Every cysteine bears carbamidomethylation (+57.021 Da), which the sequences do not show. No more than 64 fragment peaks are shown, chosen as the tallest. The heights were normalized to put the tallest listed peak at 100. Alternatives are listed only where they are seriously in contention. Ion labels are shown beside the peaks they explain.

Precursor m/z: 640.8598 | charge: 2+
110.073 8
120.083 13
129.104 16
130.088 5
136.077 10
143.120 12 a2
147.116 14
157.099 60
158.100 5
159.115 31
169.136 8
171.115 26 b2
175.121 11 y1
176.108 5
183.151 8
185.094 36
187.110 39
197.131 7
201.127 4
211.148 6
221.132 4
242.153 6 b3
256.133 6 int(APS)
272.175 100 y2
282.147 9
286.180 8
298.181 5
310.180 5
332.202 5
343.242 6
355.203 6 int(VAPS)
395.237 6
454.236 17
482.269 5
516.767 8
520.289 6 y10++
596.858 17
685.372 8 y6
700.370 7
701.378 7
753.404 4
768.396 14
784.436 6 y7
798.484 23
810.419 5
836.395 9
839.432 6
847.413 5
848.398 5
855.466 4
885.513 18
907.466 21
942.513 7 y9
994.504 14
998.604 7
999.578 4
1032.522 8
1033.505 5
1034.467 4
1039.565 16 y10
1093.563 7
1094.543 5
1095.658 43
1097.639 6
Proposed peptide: AVAPSAVNLADPR
Reliability: 99%
Mods: none
Formula: C55H93N17O18
Calculated monoisotopic mass: 1279.6884 Da
Error: +12.9 ppm
Share of listed intensity explained: 26%
Cleavages seen: 7 of 12
Organism: Homo sapiens
Neutral mass: 1279.705 Da
Peptide ends: one end was not made by the enzyme

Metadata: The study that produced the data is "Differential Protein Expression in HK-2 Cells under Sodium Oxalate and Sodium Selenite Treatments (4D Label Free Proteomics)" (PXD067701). This sample is of Homo sapiens origin. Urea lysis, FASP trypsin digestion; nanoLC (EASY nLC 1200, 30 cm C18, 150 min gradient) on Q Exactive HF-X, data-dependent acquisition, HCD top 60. Experimental condition: strain: HK-2; material: cells; treatment: sodium oxalate. The peptides come from proteins digested with trypsin. Fragmentation technique: HCD.